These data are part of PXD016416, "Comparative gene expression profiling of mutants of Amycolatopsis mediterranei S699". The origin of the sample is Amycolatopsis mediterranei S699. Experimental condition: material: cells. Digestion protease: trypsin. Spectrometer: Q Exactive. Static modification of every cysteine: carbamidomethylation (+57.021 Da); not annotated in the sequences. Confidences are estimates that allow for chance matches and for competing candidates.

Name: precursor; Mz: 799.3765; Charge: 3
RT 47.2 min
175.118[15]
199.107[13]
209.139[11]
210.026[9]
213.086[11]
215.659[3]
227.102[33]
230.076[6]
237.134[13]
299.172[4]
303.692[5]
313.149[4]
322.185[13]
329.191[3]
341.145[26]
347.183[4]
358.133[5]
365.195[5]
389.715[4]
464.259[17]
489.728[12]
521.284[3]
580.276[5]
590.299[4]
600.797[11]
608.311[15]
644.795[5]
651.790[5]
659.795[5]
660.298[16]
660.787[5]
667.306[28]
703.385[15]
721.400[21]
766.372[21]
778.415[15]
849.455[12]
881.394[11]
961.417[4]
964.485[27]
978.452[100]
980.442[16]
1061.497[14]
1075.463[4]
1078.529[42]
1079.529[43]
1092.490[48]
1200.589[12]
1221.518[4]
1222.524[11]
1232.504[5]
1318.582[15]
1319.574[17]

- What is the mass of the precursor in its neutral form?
  In daltons, 2395.108, from (m/z − 1.00728) × 3.

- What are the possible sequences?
  HVQVGSIGADNPENPDVSEEFR
Reliability: confident

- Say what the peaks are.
  m/z 175.118: y1
m/z 199.107: internal-PE-CO
m/z 209.139: a2
m/z 213.086: internal-PD
m/z 227.102: internal-PE
m/z 230.076: internal-DN
m/z 237.134: b2
m/z 322.185: y2
m/z 341.145: internal-NPE
m/z 347.183: b3-H2O
m/z 358.133: internal-GADN
m/z 365.195: b3
m/z 389.715: b8++
m/z 464.259: b4
m/z 489.728: y8++
m/z 521.284: b5
m/z 580.276: y4
m/z 590.299: b6-H2O
m/z 608.311: b6
m/z 659.795: y11++
m/z 667.306: y5
m/z 703.385: b7-H2O
m/z 721.400: b7
m/z 766.372: y6
m/z 778.415: b8
m/z 849.455: b9
m/z 881.394: y7
m/z 961.417: y8-NH3
m/z 964.485: b10
m/z 978.452: y8
m/z 1061.497: b11-NH3
m/z 1075.463: y9-NH3
m/z 1078.529: b11
m/z 1079.529: b11 isotope
m/z 1092.490: y9
m/z 1221.518: y10
m/z 1318.582: y11
m/z 1319.574: y11 isotope

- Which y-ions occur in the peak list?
  y1, y2, y4, y5, y6, y7, y8, y9, y10 and y11.

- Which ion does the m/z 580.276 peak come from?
  m/z 580.276 is identified as y4, representing the last 4 residues (EEFR), charge 1+.

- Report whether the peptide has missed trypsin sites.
  None present.

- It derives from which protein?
  NADH-flavin reductase (RAM_00405, A0A9R0U593), residues 108 to 129.